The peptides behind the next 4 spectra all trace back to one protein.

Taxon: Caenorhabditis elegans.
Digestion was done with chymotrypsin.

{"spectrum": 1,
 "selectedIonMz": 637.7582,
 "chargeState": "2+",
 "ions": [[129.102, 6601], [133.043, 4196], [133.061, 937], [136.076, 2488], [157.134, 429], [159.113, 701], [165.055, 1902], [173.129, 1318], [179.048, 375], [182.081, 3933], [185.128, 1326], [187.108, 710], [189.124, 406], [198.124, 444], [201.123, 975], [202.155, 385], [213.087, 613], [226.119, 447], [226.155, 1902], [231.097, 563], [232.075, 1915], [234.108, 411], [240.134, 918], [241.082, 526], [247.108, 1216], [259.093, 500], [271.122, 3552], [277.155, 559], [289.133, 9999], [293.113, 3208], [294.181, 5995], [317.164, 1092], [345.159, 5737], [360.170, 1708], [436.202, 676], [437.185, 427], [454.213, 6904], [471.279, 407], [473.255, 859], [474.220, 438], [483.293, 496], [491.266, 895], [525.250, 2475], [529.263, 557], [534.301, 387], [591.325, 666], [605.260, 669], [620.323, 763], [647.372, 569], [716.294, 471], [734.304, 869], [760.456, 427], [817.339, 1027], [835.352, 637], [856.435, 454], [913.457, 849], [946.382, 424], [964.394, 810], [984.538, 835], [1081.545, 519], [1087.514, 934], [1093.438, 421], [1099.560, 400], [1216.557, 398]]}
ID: KTDEMETEEY
Confidence: almost certain
Next best: nothing close
Assigned peaks: 136.076 Imm-Y, 182.081 y1, 202.155 a2, 293.113 y2-H2O, 474.220 b4, 605.260 b5, 716.294 b6-H2O, 734.304 b6, 817.339 b7-H2O, 835.352 b7, 946.382 b8-H2O, 964.394 b8, 1093.438 b9

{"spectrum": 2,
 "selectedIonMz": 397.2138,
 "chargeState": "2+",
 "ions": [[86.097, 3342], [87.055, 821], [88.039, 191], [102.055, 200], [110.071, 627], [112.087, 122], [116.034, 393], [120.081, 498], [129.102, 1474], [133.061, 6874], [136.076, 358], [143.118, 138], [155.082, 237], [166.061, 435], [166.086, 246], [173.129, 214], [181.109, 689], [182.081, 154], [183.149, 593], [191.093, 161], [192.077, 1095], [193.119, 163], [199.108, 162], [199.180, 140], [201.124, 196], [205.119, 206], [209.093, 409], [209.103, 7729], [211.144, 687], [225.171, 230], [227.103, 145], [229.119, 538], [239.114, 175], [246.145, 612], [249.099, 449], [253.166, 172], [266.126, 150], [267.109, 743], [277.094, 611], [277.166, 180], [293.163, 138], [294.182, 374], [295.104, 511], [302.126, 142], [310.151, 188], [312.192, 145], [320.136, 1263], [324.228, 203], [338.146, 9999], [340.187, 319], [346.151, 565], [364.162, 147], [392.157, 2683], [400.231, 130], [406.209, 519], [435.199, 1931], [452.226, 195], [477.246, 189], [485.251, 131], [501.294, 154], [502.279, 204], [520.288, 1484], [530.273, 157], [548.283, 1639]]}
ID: AHEPIIN
Confidence: almost certain
Next best: nothing close
Assigned peaks: 86.097 Imm-L/I, 87.055 Imm-N, 102.055 Imm-E, 110.071 Imm-H, 116.034 y1-NH3, 133.061 y1, 181.109 a2, 183.149 int. PI-CO, 191.093 b2-H2O, 199.108 int. EP-CO, 209.093 int. EP-H2O, 209.103 b2, 211.144 int. PI, 227.103 int. EP, 229.119 y2-NH3, 239.114 int. HE-CO, 246.145 y2, 249.099 int. HE-H2O, 267.109 int. HE, 310.151 a3, 320.136 b3-H2O, 324.228 int. PII, 338.146 b3, 340.187 int. EPI, 346.151 int. HEP-H2O, 364.162 int. HEP, 435.199 b4, 477.246 int. HEPI, 520.288 a5, 530.273 b5-H2O, 548.283 b5

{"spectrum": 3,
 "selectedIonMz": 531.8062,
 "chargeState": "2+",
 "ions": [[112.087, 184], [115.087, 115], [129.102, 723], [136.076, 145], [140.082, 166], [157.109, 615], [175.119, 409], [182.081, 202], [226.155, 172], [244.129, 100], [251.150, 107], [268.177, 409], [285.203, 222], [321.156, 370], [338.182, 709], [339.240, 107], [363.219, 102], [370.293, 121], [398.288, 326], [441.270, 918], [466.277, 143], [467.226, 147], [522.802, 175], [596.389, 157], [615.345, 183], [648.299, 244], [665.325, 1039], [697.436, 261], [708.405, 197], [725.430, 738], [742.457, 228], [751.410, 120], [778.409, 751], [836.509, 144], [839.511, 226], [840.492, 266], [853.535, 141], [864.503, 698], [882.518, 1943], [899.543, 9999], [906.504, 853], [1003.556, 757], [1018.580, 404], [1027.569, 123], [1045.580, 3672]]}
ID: RKLPTERY
Confidence: almost certain
Next best: nothing close
Assigned peaks: 112.087 Imm-R-NH3, 136.076 Imm-Y, 182.081 y1, 268.177 b2-NH3, 285.203 b2, 321.156 y2-NH3, 338.182 y2, 339.240 int. KLP, 363.219 b6++, 370.293 a3, 398.288 b3, 441.270 b7++, 467.226 y3, 522.802 precursor-H2O++, 596.389 b5, 648.299 y5-NH3, 665.325 y5, 697.436 a6, 708.405 b6-NH3, 725.430 b6, 778.409 y6, 864.503 b7-NH3, 906.504 y7

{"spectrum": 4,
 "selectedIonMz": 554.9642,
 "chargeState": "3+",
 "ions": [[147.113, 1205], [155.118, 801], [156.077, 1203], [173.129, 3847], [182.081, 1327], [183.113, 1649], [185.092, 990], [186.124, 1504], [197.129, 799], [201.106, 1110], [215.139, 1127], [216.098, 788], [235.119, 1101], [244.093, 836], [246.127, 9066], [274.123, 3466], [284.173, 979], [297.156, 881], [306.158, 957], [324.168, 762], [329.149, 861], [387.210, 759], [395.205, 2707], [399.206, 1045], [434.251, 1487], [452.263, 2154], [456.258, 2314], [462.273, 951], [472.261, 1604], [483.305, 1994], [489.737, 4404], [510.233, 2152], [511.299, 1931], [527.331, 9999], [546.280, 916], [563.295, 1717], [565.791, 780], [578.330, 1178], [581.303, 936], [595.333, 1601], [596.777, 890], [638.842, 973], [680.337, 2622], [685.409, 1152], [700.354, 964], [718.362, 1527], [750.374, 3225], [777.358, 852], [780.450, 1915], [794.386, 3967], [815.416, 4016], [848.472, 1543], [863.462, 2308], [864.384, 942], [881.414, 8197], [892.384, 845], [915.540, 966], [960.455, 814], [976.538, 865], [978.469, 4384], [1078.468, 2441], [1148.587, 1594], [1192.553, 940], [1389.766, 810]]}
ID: C[Carbamidomethyl]IIKGIYPHEPAHK
Confidence: almost certain
Next best: nothing close
Assigned peaks: 147.113 y1, 246.127 a2, 274.123 b2, 284.173 y2, 306.158 int. PAH, 387.210 b3, 399.206 y7-H2O++, 434.251 y4-H2O, 452.263 y4, 462.273 int. KGIY, 489.737 y8++, 546.280 y9++, 563.295 y5-H2O, 565.791 y10-H2O++, 581.303 y5, 638.842 y11++, 685.409 b6, 700.354 y6-H2O, 718.362 y6, 750.374 b13-NH3++, 815.416 y7, 848.472 b7, 978.469 y8, 1148.587 y10, 1389.766 y12

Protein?
Pescadillo homolog (lpd-7, Q95Y89).

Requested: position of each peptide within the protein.
CIIKGIYPHEPAHK (38-51), AHEPIIN (74-80), KTDEMETEEY (255-264), RKLPTERY (389-396).

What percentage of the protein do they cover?
Sequence coverage: 39/531 residues, 7%.